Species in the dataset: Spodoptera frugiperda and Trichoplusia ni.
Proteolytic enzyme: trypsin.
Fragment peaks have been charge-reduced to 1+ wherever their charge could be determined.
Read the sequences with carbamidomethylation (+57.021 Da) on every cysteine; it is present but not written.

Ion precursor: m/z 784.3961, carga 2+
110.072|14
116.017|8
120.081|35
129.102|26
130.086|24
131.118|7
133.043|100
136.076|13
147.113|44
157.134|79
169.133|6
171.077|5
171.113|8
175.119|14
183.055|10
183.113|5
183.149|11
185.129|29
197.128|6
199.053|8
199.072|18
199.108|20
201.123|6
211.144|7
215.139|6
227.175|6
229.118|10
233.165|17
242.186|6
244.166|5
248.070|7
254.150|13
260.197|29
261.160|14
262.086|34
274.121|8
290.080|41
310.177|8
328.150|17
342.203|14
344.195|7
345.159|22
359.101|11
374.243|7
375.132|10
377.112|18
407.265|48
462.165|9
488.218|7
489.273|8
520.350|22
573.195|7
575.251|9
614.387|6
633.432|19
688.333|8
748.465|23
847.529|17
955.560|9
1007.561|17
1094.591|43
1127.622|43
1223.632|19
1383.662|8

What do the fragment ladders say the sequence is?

The precursor's neutral mass is 1566.778 Da, given m/z 784.3961 and charge 2+.

For the y series, read from the C-terminus and start from water plus a proton (19.018):
y1 147.113: +128.095 = K
y2 260.197: +113.084 = L/I
y3 407.265: +147.068 = F
y4 520.350: +113.085 = L/I
y5 633.432: +113.082 = L/I
y6 748.465: +115.033 = D
y7 847.529: +99.064 = V
y8 1007.561: +160.032 = C(+57.02)
y9 1094.591: +87.030 = S
y10 1223.632: +129.041 = E
y11 1383.662: +160.030 = C(+57.02)
The gap from the last y ion to the whole peptide (MH+) is 184.12, which corresponds to a gap that fits A + L/I (order open)

b ladder, starting at 1.007 for a proton, read from the N-terminus:
b2 185.129: +184.122 = a gap that fits A + L/I (order open)
b3 345.159: +160.030 = C(+57.02)

These steps get as far as [184.122]CESCVDLLFLK, leaving the gaps open. L = Leu or Ile.

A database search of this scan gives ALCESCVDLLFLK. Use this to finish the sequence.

The gap of 184.122 is AL, calculated 184.121.
The whole peptide comes to 1566.779 Da, against 1566.778 measured.

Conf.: 99%
Fragment matches:
ion	m/z
y1 +K	147.113
y2 +L	260.197
y3 +F	407.265
y4 +L	520.350
y5 +L	633.432
y6 +D	748.465
y7 +V	847.529
y8 +C	1007.561
y9 +S	1094.591
y10 +E	1223.632
y11 +C	1383.662
b2 +AL	185.129
b3 +C	345.159
y1-H2O	129.102
y1-NH3	130.086
y2-H2O	242.186
a2	157.134
int(DL-CO)	201.123
int(LL)	227.175
int(DL)	229.118
int(LF-CO)	233.165
int(SC)	248.070
int(LF)	261.160
int(CE-CO)	262.086
int(LC)	274.121
int(CE)	290.080
int(DLL)	342.203
int(CES-H2O)	359.101
int(LLF)	374.243
int(CVD)	375.132
int(CES)	377.112
int(SCVD)	462.165
int(CVDL)	488.218
int(DLLF)	489.273
F immonium	120.081
C(cam) immonium	133.043